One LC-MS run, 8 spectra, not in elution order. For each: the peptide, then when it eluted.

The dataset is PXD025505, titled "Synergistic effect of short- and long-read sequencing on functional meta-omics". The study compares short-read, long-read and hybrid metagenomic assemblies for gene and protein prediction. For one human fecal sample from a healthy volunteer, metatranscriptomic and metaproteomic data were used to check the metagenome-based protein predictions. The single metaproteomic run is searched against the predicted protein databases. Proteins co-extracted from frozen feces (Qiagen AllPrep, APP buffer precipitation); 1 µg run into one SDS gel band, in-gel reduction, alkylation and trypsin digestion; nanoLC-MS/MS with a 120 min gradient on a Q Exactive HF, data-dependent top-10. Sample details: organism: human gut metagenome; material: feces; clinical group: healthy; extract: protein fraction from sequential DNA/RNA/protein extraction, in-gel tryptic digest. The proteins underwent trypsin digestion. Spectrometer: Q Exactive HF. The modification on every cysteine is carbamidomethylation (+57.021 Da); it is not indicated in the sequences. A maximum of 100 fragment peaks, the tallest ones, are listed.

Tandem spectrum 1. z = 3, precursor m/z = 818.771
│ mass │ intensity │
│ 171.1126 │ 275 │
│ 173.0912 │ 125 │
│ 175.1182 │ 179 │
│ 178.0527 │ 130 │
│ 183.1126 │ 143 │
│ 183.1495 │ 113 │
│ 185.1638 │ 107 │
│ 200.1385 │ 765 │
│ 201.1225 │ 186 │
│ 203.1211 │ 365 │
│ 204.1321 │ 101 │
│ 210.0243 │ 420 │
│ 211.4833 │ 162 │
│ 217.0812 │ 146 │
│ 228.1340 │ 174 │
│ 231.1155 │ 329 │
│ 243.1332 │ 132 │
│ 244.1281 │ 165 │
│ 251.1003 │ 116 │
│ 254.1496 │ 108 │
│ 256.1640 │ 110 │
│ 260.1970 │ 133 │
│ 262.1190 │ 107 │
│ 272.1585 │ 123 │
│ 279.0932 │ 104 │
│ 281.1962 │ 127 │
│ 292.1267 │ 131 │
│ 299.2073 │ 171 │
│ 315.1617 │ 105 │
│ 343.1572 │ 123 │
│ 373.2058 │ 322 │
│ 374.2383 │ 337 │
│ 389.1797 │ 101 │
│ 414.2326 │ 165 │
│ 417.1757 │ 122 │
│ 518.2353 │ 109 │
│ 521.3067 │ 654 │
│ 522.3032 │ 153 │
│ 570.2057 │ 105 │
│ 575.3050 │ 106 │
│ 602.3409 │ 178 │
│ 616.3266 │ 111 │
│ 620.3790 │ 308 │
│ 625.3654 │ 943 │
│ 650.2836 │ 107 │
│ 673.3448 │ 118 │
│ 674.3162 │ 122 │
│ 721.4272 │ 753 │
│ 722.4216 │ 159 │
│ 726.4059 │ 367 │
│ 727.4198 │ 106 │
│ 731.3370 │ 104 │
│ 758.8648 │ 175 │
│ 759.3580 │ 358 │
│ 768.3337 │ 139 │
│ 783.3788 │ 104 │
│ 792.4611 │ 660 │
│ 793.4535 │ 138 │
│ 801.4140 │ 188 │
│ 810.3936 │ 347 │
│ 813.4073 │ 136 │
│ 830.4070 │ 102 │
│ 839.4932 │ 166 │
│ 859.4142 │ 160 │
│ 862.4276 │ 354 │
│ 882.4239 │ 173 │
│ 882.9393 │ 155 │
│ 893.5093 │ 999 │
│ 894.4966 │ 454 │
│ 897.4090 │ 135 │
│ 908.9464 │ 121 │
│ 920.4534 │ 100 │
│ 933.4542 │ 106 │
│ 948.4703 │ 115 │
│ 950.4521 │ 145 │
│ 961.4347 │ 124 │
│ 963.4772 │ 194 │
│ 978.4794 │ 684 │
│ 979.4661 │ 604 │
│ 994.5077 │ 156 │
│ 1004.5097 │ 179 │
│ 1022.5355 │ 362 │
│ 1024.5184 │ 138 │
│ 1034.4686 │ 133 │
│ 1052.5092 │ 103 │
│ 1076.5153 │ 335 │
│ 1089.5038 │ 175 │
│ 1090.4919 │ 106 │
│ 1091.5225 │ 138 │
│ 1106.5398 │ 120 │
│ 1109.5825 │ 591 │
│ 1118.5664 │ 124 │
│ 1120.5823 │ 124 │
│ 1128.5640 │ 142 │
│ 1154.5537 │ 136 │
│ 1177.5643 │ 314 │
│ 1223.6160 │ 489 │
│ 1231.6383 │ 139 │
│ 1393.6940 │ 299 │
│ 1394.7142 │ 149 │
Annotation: 260.1970 y2+ +LK, 374.2383 y3+ +N, 521.3067 y4+ +F, 620.3790 y5+ +V, 721.4272 y6+ +T, 792.4611 y7+ +A, 893.5093 y8+ +T, 1022.5355 y9+ +E, 1109.5825 y10+ +S, 1223.6160 y11+ +N, 200.1385 b2+ +AK, 299.2073 b3+ +V, 414.2326 b4+ +D, 948.4703 b8+, 1118.5664 b10+ +LG, 616.3266 b11++ +L, 183.1126 b2-NH3+, 281.1962 b3-H2O+, 674.3162 b6-NH3+, 801.4140 b7-H2O+, 908.9464 b17-H2O++, 254.1496 internal-ATV-H2O, 272.1585 internal-ATV, 373.2058 internal-TATV
Best candidate: AKVDNYKELGLNSETATVFNLK - 0.99
Elution time: 64.3 minutes

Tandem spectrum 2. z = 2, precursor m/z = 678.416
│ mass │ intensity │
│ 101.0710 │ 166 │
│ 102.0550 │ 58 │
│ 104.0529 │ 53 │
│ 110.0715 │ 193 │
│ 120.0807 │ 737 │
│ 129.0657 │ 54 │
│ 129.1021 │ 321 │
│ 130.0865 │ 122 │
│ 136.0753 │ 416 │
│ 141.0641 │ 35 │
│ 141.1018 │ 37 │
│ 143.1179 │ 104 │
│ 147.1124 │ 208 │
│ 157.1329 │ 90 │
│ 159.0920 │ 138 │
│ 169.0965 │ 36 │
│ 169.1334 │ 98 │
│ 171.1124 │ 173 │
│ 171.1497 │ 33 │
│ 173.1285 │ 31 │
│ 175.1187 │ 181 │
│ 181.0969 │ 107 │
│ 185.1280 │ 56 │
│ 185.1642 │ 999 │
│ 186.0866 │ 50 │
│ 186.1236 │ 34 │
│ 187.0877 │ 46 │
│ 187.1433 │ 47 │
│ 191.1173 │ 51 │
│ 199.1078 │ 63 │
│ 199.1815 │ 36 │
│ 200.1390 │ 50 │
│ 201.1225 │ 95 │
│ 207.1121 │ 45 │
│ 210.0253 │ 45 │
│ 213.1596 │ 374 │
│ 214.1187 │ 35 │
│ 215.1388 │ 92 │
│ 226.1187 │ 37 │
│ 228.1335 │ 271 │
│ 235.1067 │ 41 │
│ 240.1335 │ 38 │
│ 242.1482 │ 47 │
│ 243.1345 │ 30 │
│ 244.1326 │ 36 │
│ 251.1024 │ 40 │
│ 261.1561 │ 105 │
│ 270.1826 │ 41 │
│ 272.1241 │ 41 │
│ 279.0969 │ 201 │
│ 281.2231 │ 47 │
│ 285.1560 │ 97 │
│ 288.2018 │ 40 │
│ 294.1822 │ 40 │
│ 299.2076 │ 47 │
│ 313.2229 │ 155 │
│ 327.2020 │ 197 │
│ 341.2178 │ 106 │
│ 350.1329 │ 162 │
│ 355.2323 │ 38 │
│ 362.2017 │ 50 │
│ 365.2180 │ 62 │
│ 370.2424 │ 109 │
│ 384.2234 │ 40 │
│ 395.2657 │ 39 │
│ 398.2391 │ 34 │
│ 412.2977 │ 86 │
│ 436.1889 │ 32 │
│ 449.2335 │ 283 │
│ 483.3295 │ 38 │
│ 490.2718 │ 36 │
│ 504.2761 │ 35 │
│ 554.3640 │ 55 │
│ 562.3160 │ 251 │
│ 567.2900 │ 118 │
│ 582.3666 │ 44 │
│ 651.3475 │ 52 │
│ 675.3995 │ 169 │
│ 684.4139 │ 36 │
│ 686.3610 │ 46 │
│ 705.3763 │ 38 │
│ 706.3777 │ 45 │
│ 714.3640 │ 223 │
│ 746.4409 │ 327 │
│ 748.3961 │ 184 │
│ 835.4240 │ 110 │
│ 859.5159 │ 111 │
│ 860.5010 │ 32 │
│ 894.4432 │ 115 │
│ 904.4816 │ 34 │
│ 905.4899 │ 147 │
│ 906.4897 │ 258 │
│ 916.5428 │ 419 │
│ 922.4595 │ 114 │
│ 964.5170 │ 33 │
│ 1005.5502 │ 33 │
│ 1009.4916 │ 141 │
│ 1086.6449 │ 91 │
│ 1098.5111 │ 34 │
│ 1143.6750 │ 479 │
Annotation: 147.1124 y1+ +K, 261.1561 y2+ +N, 362.2017 y3+ +T, 449.2335 y4+ +S, 562.3160 y5+ +L, 675.3995 y6+ +I, 746.4409 y7+ +A, 859.5159 y8+ +I, 916.5428 y9+ +G, 1086.6449 y11+ +GL, 1143.6750 y12+ +G, 213.1596 b2+ +VL, 270.1826 b3+ +G, 327.2020 b4+ +G, 129.1021 y1-H2O+, 130.0865 y1-NH3+, 244.1326 y2-NH3+, 185.1642 a2+, 299.2076 a4+, 228.1335 internal-LGG, 242.1482 internal-GIA, 285.1560 internal-GGLG, 341.2178 internal-LGGL, 355.2323 internal-LGIA
Best candidate: VLGGLGIAILSTNK - 0.99
Elution time: 78.6 minutes

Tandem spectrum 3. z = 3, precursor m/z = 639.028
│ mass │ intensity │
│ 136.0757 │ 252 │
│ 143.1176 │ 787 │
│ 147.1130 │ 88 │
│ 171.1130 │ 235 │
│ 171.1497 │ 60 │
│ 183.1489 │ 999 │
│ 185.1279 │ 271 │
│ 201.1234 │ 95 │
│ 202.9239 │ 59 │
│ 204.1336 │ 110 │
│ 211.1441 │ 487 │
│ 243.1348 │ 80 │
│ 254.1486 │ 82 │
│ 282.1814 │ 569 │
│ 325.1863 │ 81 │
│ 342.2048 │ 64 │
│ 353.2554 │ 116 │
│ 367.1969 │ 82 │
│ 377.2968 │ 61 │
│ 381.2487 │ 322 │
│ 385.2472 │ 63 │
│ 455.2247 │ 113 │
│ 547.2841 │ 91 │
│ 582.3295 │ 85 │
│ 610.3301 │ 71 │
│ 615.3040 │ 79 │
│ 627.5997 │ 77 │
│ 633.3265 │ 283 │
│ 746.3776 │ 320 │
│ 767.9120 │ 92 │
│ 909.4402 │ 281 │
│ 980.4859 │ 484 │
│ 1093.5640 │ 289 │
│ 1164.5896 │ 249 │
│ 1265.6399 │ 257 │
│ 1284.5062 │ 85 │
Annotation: 147.1130 y1+ +K, 204.1336 y2+ +G, 367.1969 y3+ +Y, 746.3776 y6+ +HEL, 909.4402 y7+ +Y, 455.2247 y7++, 980.4859 y8+ +A, 1093.5640 y9+ +I, 547.2841 y9++, 1164.5896 y10+ +A, 1265.6399 y11+ +T, 633.3265 y11++, 767.9120 y14++ +AVV, 171.1130 b2+ +GI, 381.2487 b4+ +PL, 143.1176 a2+, 353.2554 a4+, 183.1489 internal-IP-CO, 185.1279 internal-LA, 201.1234 internal-VT, 211.1441 internal-IP, 243.1348 internal-EL, 282.1814 internal-PLA, 136.0757 Imm-Y
Best candidate: GIPLAVVTAIAYHELYGK - 0.99
Elution time: 102.3 minutes

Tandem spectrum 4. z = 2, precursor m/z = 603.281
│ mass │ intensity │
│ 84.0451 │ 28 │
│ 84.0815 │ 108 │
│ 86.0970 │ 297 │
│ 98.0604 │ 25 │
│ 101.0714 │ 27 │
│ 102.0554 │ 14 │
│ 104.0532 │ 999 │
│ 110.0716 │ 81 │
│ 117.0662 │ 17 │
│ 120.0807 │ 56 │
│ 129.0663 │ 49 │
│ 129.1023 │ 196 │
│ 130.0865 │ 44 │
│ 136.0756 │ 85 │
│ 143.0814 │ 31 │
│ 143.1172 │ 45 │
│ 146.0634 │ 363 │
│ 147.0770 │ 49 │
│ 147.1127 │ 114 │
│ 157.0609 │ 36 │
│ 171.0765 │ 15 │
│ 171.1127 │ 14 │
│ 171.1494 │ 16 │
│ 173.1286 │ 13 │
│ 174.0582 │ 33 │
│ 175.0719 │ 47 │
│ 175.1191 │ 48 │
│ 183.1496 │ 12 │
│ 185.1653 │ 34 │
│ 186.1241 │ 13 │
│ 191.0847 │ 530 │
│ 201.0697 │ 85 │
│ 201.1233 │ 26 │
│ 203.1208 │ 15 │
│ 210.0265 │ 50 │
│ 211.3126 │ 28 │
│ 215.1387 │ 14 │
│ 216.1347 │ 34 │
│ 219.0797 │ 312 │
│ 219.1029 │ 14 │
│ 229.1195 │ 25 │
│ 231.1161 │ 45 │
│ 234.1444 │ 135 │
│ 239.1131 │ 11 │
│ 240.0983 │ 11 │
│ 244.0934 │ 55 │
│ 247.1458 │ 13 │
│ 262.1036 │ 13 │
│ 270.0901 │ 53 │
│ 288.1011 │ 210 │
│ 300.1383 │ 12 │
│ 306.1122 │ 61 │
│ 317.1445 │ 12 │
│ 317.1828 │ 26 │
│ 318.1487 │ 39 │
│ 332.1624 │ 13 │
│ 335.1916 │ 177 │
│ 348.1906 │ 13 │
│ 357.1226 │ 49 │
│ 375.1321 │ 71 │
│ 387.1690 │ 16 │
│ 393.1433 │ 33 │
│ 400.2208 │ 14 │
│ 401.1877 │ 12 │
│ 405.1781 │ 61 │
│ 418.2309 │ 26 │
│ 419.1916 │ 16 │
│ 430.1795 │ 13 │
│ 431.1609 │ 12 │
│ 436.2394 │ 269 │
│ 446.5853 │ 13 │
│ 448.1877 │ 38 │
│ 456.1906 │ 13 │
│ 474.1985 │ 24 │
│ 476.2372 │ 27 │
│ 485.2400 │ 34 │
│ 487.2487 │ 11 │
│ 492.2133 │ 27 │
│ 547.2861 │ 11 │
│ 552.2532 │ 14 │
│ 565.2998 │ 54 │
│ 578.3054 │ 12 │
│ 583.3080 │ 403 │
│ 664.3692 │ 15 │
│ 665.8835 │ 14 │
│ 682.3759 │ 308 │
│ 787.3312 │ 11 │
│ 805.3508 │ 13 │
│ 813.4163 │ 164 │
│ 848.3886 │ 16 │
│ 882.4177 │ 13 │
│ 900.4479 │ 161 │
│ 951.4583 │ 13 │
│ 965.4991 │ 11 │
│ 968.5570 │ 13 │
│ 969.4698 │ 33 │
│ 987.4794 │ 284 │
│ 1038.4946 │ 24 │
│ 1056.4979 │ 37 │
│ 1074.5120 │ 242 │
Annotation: 147.1127 y1+ +K, 234.1444 y2+ +S, 335.1916 y3+ +T, 436.2394 y4+ +T, 583.3080 y5+ +F, 682.3759 y6+ +V, 813.4163 y7+ +M, 900.4479 y8+ +S, 987.4794 y9+ +S, 1074.5120 y10+ +S, 219.0797 b2+ +MS, 306.1122 b3+ +S, 393.1433 b4+ +S, 129.1023 y1-H2O+, 130.0865 y1-NH3+, 216.1347 y2-H2O+, 317.1828 y3-H2O+, 418.2309 y4-H2O+, 565.2998 y5-H2O+, 664.3692 y6-H2O+, 969.4698 y9-H2O+, 485.2400 y9-H2O++, 1056.4979 y10-H2O+, 201.0697 b2-H2O+, 288.1011 b3-H2O+, 375.1321 b4-H2O+, 191.0847 a2+, 147.0770 internal-SS-CO, 157.0609 internal-SS-H2O, 175.0719 internal-SS, 203.1208 internal-MV-CO, 231.1161 internal-MV, 244.0934 internal-SSS-H2O, 247.1458 internal-VF, 262.1036 internal-SSS, 300.1383 internal-SMV-H2O, 318.1487 internal-SMV, 348.1906 internal-VFT, 405.1781 internal-SSMV, 84.0815 Imm-K-NH3, 104.0532 Imm-M, 120.0807 Imm-F
Best candidate: MSSSMVFTTSK - 0.99
Elution time: 41.1 minutes

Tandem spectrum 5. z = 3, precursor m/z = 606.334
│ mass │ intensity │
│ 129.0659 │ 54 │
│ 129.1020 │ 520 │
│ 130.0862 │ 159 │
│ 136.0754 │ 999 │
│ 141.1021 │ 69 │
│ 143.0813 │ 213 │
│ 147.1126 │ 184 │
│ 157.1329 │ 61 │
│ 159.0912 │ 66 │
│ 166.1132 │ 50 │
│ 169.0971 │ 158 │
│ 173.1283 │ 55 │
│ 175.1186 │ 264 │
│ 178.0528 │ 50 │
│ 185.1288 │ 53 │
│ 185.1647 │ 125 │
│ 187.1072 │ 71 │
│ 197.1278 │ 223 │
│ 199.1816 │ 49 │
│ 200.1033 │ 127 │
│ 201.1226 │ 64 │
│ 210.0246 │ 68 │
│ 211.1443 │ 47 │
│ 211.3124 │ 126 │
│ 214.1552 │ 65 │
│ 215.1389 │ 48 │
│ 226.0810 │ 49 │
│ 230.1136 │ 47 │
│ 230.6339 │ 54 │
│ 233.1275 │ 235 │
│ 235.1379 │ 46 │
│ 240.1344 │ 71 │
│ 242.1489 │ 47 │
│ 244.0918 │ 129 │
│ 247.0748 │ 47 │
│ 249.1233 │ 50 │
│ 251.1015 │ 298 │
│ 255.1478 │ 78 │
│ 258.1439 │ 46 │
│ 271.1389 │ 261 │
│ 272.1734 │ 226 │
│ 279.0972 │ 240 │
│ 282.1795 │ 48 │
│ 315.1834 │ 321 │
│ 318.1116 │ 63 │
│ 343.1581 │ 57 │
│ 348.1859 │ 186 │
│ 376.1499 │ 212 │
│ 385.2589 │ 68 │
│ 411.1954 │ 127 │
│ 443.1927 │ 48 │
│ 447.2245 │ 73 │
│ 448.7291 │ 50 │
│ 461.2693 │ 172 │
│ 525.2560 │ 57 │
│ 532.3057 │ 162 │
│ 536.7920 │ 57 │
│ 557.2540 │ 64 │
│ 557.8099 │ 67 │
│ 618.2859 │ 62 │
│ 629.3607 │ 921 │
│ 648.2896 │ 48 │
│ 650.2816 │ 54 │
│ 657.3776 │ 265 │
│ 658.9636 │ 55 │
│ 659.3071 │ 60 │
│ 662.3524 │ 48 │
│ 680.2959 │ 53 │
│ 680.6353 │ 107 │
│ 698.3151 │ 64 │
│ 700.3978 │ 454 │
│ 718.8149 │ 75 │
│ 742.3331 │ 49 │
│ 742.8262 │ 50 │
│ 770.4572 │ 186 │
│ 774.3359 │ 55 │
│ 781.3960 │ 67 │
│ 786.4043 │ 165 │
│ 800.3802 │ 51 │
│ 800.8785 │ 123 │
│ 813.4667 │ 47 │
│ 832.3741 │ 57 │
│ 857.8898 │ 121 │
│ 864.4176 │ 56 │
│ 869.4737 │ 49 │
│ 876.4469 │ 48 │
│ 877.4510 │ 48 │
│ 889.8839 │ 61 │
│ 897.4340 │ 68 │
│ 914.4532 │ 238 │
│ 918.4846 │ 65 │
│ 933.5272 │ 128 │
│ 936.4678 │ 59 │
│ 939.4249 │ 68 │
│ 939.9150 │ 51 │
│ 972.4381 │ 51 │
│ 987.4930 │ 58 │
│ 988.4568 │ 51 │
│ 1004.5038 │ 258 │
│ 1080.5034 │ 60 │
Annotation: 147.1126 y1+ +K, 348.1859 y3+ +NS, 461.2693 y4+ +L, 532.3057 y5+ +A, 629.3607 y6+ +P, 315.1834 y6++, 700.3978 y7+ +A, 662.3524 b5+, 1004.5038 b8+ +VNE, 129.1020 y1-H2O+, 130.0862 y1-NH3+, 258.1439 y5-NH3++, 240.1344 internal-APA, 282.1795 internal-IAP, 343.1581 internal-VNE, 136.0754 Imm-Y
Best candidate: LKEQYVNEIAPALNSK - 0.99
Elution time: 50.7 minutes

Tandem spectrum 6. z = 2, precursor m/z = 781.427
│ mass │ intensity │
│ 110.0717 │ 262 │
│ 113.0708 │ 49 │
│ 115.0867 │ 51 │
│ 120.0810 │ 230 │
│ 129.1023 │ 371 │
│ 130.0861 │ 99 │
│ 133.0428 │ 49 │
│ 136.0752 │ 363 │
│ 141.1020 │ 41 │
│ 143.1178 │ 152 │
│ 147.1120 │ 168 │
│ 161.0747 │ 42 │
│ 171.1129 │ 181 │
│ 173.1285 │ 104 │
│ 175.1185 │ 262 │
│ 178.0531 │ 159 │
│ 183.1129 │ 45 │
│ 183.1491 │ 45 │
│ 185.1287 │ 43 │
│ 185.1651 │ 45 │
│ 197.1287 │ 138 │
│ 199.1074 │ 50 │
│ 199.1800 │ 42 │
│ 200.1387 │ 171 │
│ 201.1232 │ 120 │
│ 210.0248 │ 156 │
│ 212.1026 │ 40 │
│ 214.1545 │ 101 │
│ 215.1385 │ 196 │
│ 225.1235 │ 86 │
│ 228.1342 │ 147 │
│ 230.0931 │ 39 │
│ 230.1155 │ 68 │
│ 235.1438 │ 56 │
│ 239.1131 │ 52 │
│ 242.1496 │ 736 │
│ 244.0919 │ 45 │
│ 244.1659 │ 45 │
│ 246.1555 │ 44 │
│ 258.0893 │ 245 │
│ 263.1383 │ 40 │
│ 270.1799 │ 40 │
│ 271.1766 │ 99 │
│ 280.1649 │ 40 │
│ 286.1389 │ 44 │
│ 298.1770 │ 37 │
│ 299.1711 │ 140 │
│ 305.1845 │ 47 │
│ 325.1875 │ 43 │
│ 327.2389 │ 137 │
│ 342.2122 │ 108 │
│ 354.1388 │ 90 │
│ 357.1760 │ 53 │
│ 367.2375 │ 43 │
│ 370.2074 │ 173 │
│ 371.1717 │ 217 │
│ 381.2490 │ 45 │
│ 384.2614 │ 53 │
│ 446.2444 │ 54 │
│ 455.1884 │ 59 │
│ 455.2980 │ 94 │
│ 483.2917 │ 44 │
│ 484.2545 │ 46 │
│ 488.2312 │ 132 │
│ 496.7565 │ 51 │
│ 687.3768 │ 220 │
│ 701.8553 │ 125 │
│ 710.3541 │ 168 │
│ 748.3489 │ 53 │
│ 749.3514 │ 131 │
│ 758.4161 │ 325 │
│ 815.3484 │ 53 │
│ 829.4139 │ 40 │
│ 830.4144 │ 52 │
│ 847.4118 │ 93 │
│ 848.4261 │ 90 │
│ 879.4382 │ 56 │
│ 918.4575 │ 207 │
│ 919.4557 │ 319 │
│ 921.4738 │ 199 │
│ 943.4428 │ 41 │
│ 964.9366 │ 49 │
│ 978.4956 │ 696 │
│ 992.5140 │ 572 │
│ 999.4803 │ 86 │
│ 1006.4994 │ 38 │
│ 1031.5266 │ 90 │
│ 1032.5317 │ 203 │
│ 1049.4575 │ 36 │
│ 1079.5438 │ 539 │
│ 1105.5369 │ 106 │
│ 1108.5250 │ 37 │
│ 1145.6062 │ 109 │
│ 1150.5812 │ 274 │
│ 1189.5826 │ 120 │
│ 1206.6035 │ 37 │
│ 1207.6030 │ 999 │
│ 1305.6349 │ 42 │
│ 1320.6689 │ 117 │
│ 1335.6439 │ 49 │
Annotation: 175.1185 y1+ +R, 687.3768 y6+, 758.4161 y7+ +A, 921.4738 y8+ +Y, 978.4956 y9+ +G, 1079.5438 y10+ +T, 1150.5812 y11+ +A, 1207.6030 y12+ +G, 242.1496 b3+ +AGI, 483.2917 b6+ +IGA, 1189.5826 y12-H2O+, 214.1545 a3+, 455.2980 a6+, 357.1760 internal-NEI, 136.0752 Imm-Y
Best candidate: AGIIGATGYAGNEIVR - 0.90
Elution time: 58.3 minutes

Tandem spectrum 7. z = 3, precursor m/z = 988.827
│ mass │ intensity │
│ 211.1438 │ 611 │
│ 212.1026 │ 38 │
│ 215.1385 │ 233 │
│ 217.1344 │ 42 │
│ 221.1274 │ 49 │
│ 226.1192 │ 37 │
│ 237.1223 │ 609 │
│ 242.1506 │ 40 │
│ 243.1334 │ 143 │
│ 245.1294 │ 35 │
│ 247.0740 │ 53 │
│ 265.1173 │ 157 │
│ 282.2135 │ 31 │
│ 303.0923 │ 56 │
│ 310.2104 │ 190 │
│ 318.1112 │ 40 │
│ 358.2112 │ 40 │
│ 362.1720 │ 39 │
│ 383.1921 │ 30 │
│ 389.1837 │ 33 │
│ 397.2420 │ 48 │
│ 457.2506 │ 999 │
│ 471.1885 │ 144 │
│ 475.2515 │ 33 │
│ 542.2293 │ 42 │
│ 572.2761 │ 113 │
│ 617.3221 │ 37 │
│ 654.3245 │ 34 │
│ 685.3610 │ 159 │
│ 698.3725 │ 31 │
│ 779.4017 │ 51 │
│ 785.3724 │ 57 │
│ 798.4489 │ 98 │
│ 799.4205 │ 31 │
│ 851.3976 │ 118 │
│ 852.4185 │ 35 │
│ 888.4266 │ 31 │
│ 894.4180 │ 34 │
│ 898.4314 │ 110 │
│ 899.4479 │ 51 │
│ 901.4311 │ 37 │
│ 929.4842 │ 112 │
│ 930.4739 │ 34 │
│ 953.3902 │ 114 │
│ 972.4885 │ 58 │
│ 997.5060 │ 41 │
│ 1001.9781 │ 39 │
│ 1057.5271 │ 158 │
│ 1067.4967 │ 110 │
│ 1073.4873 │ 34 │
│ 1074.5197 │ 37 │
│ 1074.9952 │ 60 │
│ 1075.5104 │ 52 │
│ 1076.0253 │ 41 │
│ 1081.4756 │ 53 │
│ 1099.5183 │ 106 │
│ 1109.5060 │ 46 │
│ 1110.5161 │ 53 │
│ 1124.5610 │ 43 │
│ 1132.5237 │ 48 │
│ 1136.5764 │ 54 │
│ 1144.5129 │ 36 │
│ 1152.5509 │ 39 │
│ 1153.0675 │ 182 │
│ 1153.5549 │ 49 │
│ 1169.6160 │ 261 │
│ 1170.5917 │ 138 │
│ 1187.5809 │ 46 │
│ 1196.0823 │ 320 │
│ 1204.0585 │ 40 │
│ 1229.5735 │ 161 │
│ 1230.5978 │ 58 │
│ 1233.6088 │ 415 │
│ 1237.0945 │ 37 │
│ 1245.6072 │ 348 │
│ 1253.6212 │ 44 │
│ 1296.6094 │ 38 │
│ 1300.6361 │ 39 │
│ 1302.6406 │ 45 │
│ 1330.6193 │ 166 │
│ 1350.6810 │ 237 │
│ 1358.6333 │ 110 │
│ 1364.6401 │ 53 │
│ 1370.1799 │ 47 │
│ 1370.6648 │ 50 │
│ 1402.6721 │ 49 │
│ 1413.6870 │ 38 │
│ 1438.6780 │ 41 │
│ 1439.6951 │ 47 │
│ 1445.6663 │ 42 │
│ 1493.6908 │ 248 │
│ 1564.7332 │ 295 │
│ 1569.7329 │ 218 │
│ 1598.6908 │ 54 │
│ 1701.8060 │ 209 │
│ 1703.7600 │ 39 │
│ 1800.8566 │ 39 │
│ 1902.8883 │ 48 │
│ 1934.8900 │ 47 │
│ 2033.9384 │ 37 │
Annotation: 457.2506 y4+, 572.2761 y5+ +D, 685.3610 y6+ +L, 798.4489 y7+ +I, 929.4842 y8+ +M, 1057.5271 y9+ +Q, 1229.5735 y11+ +GD, 1330.6193 y12+ +T, 1493.6908 y13+ +Y, 1564.7332 y14+ +A, 1701.8060 y15+ +H, 851.3976 y15++, 1800.8566 y16+ +V, 1001.9781 y18++ +TT, 1067.4967 y19++ +M, 1152.5509 y21++ +GI, 1196.0823 y22++ +S, 1245.6072 y23++ +V, 1350.6810 y25++ +PI, 265.1173 b2+ +TY, 362.1720 b3+ +P, 475.2515 b4+ +I, 1237.0945 y23-NH3++, 1074.9952 b20-H2O++, 1075.5104 b20-NH3++, 237.1223 a2+, 211.1438 internal-PI, 217.1344 internal-IM-CO, 226.1192 internal-PQ, 245.1294 internal-IM, 310.2104 internal-PIV, 358.2112 internal-MIL, 383.1921 internal-LDGP, 389.1837 internal-SGIM, 397.2420 internal-PIVS
Best candidate: TYPIVSGIMTTVHAYTGDQMILDGPQR - 0.99
Elution time: 99.1 minutes

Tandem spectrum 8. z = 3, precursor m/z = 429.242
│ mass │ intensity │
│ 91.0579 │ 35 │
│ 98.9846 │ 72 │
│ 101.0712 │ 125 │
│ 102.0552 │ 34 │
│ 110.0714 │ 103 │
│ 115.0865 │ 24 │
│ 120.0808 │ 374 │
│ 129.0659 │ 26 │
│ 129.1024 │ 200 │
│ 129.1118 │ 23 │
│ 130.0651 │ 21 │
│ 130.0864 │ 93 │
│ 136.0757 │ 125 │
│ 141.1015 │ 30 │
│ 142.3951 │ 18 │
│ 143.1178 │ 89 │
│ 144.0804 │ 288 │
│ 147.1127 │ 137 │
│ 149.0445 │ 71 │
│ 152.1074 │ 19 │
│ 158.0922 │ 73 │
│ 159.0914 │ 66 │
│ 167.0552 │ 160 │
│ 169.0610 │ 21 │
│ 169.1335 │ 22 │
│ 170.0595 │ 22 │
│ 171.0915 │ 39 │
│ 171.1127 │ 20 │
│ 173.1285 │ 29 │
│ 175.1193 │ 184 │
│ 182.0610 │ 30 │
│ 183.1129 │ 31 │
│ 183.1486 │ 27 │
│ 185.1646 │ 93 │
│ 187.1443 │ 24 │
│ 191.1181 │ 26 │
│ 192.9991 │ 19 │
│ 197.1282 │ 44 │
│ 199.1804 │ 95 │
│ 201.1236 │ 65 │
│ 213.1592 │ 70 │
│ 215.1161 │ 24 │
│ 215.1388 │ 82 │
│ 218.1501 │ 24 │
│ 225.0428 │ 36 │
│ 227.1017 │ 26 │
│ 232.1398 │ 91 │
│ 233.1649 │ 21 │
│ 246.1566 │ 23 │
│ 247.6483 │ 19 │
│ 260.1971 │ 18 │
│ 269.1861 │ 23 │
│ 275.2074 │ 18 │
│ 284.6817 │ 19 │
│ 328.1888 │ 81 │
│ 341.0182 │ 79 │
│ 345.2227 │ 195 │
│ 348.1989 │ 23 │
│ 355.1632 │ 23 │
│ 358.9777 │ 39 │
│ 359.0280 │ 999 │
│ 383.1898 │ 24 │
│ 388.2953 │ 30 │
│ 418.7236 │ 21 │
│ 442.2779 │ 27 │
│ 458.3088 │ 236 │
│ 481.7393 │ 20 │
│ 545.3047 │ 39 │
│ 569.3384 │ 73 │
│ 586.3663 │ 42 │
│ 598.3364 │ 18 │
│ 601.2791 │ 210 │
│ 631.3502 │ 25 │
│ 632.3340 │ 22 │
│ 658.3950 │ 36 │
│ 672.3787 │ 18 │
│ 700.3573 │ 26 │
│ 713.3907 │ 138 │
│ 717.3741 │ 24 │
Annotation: 175.1193 y1+ +R, 232.1398 y2+ +G, 345.2227 y3+ +L, 458.3088 y4+ +L, 586.3663 y5+ +Q, 348.1989 y9+++, 601.2791 b5+, 700.3573 b6+ +V, 158.0922 y1-NH3+, 215.1161 y2-NH3+, 569.3384 y5-NH3+, 227.1017 b2-NH3+, 355.1632 b3-H2O+, 328.1888 internal-LDV, 101.0712 Imm-Q, 102.0552 Imm-E, 129.1118 Imm-R
Best candidate: KDELDVQLLGR - 0.99
Elution time: 52.7 minutes